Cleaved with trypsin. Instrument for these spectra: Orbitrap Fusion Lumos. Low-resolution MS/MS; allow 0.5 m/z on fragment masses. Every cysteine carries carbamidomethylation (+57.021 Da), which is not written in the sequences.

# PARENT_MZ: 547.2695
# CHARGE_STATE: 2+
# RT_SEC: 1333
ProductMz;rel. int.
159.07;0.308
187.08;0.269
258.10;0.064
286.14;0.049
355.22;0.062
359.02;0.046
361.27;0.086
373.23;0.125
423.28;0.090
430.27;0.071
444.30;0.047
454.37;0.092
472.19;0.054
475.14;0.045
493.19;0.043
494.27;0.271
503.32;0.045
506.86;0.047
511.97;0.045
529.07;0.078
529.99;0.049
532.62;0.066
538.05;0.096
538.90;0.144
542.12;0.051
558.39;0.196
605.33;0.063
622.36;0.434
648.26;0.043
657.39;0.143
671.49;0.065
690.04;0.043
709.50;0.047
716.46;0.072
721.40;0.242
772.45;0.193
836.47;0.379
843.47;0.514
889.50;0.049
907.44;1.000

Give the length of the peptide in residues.
10 residues long.

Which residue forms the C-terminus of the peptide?
R = arginine.

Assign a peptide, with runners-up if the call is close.
  SVADVQATM[Oxidation]R, 99%

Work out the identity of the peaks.
y8 at 907.44; y5 at 622.36; y7 at 836.47; a2 at 159.07; y4 at 494.27; b2 at 187.08; y6 at 721.40; b8 at 772.45; b4 at 373.23; y8^2 or b5-H2O at 454.37; y3 at 423.28; y6^2 at 361.27; b7 at 671.49; b3 at 258.10; y5-NH3 at 605.33; b4-H2O at 355.22; b5 at 472.19; y8-H2O at 889.50; a5 at 444.30

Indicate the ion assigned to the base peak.
The peak at m/z 907.44 comes from y8, that is, the last 8 residues (ADVQATMR), charge 1+.

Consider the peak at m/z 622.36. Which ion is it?
Assignment for m/z 622.36: y5, i.e. the last 5 residues (QATMR), charge 1+.

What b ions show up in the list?
b2, b3, b4, b5, b7 and b8.

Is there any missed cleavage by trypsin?
Zero missed sites.